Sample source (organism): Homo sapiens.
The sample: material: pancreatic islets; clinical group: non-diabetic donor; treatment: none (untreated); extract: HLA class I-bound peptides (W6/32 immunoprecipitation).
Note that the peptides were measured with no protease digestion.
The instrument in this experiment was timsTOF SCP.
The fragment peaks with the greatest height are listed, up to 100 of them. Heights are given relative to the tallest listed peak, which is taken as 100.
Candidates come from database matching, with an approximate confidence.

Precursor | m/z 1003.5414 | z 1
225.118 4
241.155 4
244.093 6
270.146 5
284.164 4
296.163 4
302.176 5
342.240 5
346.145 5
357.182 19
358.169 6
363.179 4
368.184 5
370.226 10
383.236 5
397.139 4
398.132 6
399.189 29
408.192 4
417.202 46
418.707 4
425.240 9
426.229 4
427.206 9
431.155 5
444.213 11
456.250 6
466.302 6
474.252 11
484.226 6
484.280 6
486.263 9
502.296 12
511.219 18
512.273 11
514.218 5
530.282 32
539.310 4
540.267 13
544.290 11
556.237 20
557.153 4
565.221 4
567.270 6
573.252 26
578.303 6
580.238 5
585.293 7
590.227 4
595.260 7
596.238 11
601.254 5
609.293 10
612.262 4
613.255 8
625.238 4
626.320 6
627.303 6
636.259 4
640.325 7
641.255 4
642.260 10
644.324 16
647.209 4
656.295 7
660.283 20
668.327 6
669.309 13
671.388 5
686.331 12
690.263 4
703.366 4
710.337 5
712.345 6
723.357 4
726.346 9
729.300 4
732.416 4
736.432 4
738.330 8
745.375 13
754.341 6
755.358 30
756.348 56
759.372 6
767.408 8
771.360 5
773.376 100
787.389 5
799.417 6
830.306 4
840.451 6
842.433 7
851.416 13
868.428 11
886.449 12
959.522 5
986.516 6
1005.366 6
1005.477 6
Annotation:
ion	m/z
y4	474.252
b3	302.176
b4	417.202
b5	530.282
b6	644.324
b7	773.376
b8	886.449
y4-H2O	456.250
b4-H2O	399.189
b5-H2O	512.273
b6-H2O	626.320
b6-NH3	627.303
b7-H2O	755.358
b7-NH3	756.348
b8-H2O	868.428
a7	745.375
parent-NH3	986.516
internal-INE	357.182
internal-TDIN	444.213
Candidate: SLTDINELV
Confidence: almost certain, 99%
PTMs: none | Molecular formula: C43H74N10O17 | Theoretical neutral mass: 1002.5233 Da | Mass error: +10.7 ppm | Matched intensity: 43% | Protein: Laminin subunit beta-2 (LAMB2, P55268) | Protein positions: 1401-1409 | Protein's organism: Homo sapiens